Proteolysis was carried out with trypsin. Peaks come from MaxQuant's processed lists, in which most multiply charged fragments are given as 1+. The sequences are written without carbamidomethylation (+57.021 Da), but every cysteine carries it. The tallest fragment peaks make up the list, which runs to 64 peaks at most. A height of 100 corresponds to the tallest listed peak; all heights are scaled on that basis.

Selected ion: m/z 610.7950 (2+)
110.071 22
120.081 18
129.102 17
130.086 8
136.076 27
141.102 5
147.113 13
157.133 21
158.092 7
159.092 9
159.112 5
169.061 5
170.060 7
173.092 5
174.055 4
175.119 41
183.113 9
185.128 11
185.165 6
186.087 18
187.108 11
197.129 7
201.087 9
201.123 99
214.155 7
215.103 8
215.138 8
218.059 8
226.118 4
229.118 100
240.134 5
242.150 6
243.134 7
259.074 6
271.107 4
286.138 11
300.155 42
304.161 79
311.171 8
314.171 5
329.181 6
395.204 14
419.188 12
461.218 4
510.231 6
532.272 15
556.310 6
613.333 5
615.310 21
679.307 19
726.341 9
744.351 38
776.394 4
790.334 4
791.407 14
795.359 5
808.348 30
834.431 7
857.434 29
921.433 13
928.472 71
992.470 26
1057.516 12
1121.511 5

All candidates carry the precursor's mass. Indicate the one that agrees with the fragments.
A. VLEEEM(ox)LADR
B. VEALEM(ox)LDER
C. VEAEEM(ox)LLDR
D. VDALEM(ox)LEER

Best fit: B
b and y ions matched to peaks: 2 for A, 12 for B, 7 for C and 5 for D.

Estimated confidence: near certain
Peaks accounted for: 157.133 [internal AL-CO], 158.092 [y1-NH3], 173.092 [internal EA-CO], 175.119 [y1], 185.128 [internal AL], 201.087 [internal EA], 201.123 [a2], 215.138 [internal LE-CO], 229.118 [b2], 243.134 [internal LE], 300.155 [b3], 304.161 [y2], 314.171 [internal EAL], 419.188 [y3], 461.218 [y7²⁺], 532.272 [y4], 615.310 [y5-CH4SO], 679.307 [y5], 744.351 [y6-CH4SO], 790.334 [y6-H2O], 808.348 [y6], 857.434 [y7-CH4SO], 921.433 [y7], 928.472 [y8-CH4SO], 992.470 [y8], 1057.516 [y9-CH4SO], 1121.511 [y9]